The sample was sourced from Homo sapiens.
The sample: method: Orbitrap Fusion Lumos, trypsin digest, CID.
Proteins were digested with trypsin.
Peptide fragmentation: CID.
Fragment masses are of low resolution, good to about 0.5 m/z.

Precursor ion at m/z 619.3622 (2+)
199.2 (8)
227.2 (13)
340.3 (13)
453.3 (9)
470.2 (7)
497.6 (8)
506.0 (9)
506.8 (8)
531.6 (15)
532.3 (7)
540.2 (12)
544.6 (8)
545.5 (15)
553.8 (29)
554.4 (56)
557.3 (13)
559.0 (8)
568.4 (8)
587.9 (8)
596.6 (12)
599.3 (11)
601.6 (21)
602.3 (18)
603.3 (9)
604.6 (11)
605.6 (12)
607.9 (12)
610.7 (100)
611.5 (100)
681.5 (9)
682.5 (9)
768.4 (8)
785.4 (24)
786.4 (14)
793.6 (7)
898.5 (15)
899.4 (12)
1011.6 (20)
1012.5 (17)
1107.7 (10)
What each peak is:
199.2 → a2
227.2 → b2
340.3 → b3
453.3 → b4
470.2 → y4
506.8 → y9(2+)
557.3 → y5
568.4 → b5
610.7 → p-18(2+)
681.5 → b6
785.4 → y7
786.4 → y7 M+1
898.5 → y8
1011.6 → y9
1107.7 → y10-17
ID: LLLLDLSHNSL (99%)
Modified residues: none | Precursor mass error: +1.7 ppm | Backbone bonds with an ion: 6 of 10 | Protein match: Vasorin (VASN, Q6EMK4) | Location: 171-181 | Organism: Homo sapiens | Residues whose order the peaks leave open: H8-L11